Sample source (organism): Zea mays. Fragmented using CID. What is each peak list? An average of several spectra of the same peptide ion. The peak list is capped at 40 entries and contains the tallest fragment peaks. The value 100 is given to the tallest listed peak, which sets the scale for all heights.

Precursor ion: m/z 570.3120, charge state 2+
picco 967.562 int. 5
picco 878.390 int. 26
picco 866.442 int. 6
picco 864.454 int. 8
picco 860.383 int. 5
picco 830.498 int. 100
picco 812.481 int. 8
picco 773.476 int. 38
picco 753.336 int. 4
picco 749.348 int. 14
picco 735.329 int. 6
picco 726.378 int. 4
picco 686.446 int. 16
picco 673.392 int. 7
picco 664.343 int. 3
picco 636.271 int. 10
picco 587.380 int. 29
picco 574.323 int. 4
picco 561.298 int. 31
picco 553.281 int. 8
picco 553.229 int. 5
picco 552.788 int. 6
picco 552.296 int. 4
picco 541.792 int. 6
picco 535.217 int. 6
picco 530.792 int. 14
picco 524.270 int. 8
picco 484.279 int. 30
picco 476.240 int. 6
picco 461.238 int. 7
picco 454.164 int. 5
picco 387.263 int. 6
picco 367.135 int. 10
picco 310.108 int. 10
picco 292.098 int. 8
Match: GDHGSVSLLVR
Certainty: 0.99
PTMs: none; Calculated mass: 1138.6095 Da; Intensity explained: 71%; Cleavages seen: 8 of 10; Residues the ladder does not order: S7-L8, V10-R11
Matched peaks: 387.263 y3 +LVR, 587.380 y5 +SL, 686.446 y6 +V, 773.476 y7 +S, 830.498 y8 +G, 967.562 y9 +H, 484.279 y9++, 541.792 y10++ +D, 310.108 b3 +GDH, 367.135 b4 +G, 454.164 b5 +S, 553.229 b6 +V, 753.336 b8 +SL, 866.442 b9 +L, 812.481 y8-H2O, 292.098 b3-H2O, 535.217 b6-H2O, 735.329 b8-H2O, 561.298 parent-H2O++